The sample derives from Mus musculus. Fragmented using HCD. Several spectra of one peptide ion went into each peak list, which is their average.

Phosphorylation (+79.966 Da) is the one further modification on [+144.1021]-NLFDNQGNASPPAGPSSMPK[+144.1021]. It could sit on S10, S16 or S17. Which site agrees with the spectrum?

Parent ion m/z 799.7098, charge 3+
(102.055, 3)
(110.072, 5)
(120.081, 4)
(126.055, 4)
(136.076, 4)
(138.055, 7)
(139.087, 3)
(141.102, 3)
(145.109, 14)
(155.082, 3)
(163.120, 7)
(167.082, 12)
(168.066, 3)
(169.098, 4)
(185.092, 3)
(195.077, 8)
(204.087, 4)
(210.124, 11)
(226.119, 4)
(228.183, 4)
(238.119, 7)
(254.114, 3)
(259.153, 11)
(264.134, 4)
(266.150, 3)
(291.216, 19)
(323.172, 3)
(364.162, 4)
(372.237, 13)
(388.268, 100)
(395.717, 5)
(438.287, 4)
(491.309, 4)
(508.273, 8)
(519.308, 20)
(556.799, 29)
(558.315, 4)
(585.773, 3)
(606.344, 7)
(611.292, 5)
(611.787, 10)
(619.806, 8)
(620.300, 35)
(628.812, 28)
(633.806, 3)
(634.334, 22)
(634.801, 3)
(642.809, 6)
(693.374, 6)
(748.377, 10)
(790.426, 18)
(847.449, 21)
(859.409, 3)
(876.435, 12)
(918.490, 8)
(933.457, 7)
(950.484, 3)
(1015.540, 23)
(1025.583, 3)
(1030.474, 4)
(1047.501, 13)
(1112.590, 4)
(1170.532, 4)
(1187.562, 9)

Evidence: y10++ at 556.799, y7+ at 847.449 and y9+ at 1015.540. Fits S10. Does not fit S16. On the basis of y10++ at 556.799, y7+ at 847.449 and y9+ at 1015.540, the site that fits is S10, not S17. Assigned site S10: [+144.1021]-NLFDNQGNAS[+79.9663]PPAGPSSMPK[+144.1021].

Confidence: 0.99
Fragment assignments: 291.216 [y1+], 388.268 [y2+], 606.344 [y4+], 693.374 [y5+], 790.426 [y6+], 395.717 [y6++], 847.449 [y7+], 918.490 [y8+], 1015.540 [y9+], 508.273 [y9++], 1112.590 [y10+], 556.799 [y10++], 259.153 [b1+], 372.237 [b2+], 519.308 [b3+], 634.334 [b4+], 748.377 [b5+], 876.435 [b6+], 933.457 [b7+], 1047.501 [b8+], 859.409 [b6-NH3+], 1030.474 [b8-NH3+], 1187.562 [b10-H3PO4+], 491.309 [a3+], 141.102 [PA-CO internal], 155.082 [GP internal], 167.082 [PS-H2O internal], 169.098 [PA internal], 185.092 [PS internal], 226.119 [PAG internal], 266.150 [PPA internal], 323.172 [PPAG internal], 120.081 [F immonium], 145.109 [whole tag]